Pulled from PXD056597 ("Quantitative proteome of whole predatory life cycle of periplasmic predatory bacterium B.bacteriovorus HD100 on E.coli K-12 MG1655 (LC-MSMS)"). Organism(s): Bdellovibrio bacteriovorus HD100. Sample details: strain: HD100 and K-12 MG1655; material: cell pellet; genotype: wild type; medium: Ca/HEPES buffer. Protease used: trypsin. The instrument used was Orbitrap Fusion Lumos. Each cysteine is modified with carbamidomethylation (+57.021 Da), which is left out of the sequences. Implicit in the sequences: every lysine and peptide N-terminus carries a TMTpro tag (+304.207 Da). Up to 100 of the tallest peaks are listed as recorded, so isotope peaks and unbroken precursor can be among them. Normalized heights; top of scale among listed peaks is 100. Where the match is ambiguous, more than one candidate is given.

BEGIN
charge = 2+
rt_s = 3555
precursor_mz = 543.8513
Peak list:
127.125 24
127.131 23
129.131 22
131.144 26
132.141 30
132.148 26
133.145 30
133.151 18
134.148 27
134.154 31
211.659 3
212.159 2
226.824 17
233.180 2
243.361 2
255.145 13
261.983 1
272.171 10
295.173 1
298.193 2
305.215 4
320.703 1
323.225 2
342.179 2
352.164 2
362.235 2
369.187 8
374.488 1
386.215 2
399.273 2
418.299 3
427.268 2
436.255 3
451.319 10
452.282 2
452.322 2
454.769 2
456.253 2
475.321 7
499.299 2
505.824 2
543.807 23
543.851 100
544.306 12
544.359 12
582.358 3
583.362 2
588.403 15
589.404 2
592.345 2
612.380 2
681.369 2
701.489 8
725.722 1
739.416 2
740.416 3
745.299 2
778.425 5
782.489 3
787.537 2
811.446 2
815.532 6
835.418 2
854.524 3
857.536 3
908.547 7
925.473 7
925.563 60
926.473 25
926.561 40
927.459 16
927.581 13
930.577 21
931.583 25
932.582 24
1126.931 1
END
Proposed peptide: GLILNPR
Reliability: near certain, 99%
Alternative assignments: none
Modified residues: only the fixed ones
Calculated mass: 1085.6882 Da
Mass error: -0.1 ppm
Source protein: Putative mechano-sensitive ion channel (Bd0157, Q6MRD1)
Location: 288-294
Residues whose order the peaks leave open: P6-R7
Identified fragments:
* 272.171 = y_2
* 386.215 = y_3
* 499.299 = y_4
* 612.380 = y_5
* 362.235 = b_1
* 475.321 = b_2
* 588.403 = b_3
* 701.489 = b_4
* 815.532 = b_5
* 255.145 = y_2-NH3
* 369.187 = y_3-NH3
* 787.537 = a_5
* 543.851 = precursor(2+)
* 305.215 = intact tag
* 127.125 = reporter ion
* 127.131 = reporter ion
* 129.131 = reporter ion
* 131.144 = reporter ion
* 132.141 = reporter ion
* 132.148 = reporter ion
* 133.145 = reporter ion
* 133.151 = reporter ion
* 134.148 = reporter ion
* 134.154 = reporter ion
* 589.404 = b_3 13C